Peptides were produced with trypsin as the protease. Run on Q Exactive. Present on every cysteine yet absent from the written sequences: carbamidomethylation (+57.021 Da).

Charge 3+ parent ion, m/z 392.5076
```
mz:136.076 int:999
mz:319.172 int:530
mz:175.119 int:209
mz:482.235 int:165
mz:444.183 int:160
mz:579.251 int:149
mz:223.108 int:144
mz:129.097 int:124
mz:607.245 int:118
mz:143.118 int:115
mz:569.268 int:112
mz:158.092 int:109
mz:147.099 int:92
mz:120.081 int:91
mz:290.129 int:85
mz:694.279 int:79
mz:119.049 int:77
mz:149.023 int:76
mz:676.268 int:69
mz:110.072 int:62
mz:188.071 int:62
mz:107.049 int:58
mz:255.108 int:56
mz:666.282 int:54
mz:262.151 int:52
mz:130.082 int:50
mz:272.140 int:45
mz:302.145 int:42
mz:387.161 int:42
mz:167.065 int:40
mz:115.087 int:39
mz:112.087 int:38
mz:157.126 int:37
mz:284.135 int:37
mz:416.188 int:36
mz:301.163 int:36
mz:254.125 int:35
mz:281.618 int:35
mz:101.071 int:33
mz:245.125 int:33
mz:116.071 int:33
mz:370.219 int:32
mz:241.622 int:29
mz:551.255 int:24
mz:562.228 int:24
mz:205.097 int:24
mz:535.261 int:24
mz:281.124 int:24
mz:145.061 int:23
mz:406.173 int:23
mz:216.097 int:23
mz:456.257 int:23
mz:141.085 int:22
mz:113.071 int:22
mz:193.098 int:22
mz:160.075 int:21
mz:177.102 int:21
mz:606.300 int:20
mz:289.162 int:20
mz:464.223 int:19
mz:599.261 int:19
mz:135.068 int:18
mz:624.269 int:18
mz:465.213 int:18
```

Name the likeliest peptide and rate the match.
DRDGYSYGSR [almost certain, 99%]

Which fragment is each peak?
{"y1": 175.119, "y2": 262.151, "y3": 319.172, "y4": 482.235, "y4²⁺": 241.622, "y5": 569.268, "b3": 387.161, "b4": 444.183, "b5": 607.245, "b6": 694.279, "y1-NH3": 158.092, "y2-NH3": 245.125, "y3-H2O": 301.163, "y3-NH3": 302.145, "y4-H2O": 464.223, "y4-NH3": 465.213, "y5-H2O": 551.255, "b2-H2O": 254.125, "b2-NH3": 255.108, "b6-H2O": 676.268, "a4": 416.188, "a5": 579.251, "a6": 666.282, "int(GS)": 145.061, "immonium R-NH3": 112.087, "immonium Y": 136.076}

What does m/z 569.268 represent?
What appears at m/z 569.268 is y5, namely the last 5 residues (SYGSR), charge 1+.

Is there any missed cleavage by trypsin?
1 (after R2).